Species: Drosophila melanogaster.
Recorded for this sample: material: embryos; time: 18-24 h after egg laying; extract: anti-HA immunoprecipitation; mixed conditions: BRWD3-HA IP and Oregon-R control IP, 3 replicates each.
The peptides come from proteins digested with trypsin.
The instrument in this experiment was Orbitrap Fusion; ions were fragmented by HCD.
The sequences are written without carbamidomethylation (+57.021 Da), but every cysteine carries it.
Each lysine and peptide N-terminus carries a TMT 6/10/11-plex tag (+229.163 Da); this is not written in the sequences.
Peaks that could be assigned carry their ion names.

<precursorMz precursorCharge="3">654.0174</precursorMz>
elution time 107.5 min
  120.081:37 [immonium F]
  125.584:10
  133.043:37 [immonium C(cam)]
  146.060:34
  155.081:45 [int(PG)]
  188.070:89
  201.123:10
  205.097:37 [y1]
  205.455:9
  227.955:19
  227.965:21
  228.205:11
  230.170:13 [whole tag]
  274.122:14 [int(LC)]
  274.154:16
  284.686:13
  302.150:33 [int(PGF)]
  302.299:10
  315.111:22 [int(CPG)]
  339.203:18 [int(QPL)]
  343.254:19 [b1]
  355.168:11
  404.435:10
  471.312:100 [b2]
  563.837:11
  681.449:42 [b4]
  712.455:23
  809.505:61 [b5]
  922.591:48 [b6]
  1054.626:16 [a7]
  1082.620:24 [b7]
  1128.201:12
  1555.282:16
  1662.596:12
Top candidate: LQPLQLCPGFICVW - confident, 99%
Mods: only the fixed ones
Formula: C89[13C]4H143N20[15N]O21S2
Theoretical neutral mass: 1959.0313 Da
Share of listed intensity explained: 63%
Cleavages seen: 7 of 13
Organism: Drosophila melanogaster
Precursor neutral mass: 1959.030 Da